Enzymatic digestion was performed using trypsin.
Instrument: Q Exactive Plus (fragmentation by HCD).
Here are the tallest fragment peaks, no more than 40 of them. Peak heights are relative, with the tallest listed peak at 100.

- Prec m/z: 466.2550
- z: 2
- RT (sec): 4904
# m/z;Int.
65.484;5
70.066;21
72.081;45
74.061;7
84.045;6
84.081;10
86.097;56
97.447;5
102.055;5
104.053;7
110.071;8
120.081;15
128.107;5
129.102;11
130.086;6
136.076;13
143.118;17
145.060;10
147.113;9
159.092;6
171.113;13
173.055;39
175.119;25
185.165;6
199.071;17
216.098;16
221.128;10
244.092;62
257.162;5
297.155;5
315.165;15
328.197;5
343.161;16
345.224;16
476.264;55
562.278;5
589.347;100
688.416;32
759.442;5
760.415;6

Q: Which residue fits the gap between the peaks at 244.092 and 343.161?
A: Spacing 99.069 -> valine (V), residue mass 99.068.

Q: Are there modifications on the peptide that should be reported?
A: Yes, it carries deamidation on N1.

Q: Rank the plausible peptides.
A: N[Deamidated]GAVIMAVR
Confidence: secure, 98%

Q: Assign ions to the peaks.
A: {"y5": 589.347, "b3": 244.092, "imm(L/I)": 86.097, "y4": 476.264, "imm(V)": 72.081, "b2": 173.055, "y6": 688.416, "y1": 175.119, "internal AV-CO": 143.118, "y3": 345.224, "b4": 343.161, "a3": 216.098, "a4": 315.165, "internal AV": 171.113, "a2": 145.060, "imm(M)": 104.053, "y2-NH3": 257.162, "y3-NH3": 328.197}

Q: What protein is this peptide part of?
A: Peroxiredoxin-like 2A (Prxl2a, Q9CYH2), residues 62 to 70.

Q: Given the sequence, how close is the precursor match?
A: By calculation the m/z is 466.2551, which means an error of -0.3 ppm.

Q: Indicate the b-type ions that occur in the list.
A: b2, b3 and b4.